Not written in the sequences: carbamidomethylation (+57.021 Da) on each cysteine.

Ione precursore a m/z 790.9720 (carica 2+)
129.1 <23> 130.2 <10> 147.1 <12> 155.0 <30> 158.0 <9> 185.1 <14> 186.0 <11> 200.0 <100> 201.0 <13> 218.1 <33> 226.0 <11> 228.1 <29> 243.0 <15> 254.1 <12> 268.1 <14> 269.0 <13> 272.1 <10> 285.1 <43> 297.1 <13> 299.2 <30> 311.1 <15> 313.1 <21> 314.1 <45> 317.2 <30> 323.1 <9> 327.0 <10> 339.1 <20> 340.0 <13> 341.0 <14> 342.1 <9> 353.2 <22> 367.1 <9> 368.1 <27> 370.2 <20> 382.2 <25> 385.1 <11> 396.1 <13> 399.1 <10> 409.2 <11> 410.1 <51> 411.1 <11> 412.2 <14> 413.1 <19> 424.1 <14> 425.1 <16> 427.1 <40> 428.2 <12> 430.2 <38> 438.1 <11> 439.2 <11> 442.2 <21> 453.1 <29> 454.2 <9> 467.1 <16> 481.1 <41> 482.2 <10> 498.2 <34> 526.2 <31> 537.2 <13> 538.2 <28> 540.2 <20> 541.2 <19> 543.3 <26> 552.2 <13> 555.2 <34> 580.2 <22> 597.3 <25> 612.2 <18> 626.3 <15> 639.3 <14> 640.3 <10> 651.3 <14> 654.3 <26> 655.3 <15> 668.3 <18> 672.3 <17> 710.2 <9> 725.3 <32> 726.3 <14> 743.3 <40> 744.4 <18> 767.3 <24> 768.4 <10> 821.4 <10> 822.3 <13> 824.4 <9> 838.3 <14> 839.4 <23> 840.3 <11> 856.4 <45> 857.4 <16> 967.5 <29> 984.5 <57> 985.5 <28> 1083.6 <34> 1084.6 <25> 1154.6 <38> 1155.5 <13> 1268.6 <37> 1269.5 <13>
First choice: GAALNAVQIAELLVAK, 99%
PTMs: none | Monoisotopic mass: 1579.9297 Da | Precursor error: -0.2 ppm | Cleavages seen: 13 of 15 | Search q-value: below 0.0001 | From protein: Aspartate-semialdehyde dehydrogenase (asd, Q118P3) | Residues whose order the peaks leave open: G1-A3
Peak labels: 129.1 [b2 or y1-H2O] | 147.1 [y1] | 200.0 [b3] | 218.1 [y2] | 285.1 [a4] | 299.2 [y3-H2O] | 313.1 [b4] | 317.2 [y3] | 399.1 [a5] | 409.2 [b5-H2O] | 410.1 [b5-NH3] | 411.1 [b5-NH3 iso1] | 412.2 [y4-H2O] | 427.1 [b5] | 428.2 [b5 iso1] | 430.2 [y4] | 481.1 [b6-NH3] | 482.2 [b6-NH3 iso1] | 498.2 [b6] | 543.3 [y5] | 580.2 [b7-NH3] | 597.3 [b7] | 672.3 [y6] | 725.3 [b8] | 726.3 [b8 iso1] | 743.3 [y7] | 744.4 [y7 iso1] | 838.3 [b9] | 856.4 [y8] | 857.4 [y8 iso1] | 967.5 [y9-NH3] | 984.5 [y9] | 985.5 [y9 iso1] | 1083.6 [y10] | 1084.6 [y10 iso1] | 1154.6 [y11] | 1155.5 [y11 iso1] | 1268.6 [y12] | 1269.5 [y12 iso1]

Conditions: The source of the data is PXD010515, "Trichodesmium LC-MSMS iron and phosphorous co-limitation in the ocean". Source species: Trichodesmium erythraeum IMS101. Sample conditions: strain: IMS101. Proteolysis was carried out with trypsin. Analysis was carried out on Orbitrap Fusion. Fragments were measured at unit resolution, so match them within 0.5 m/z.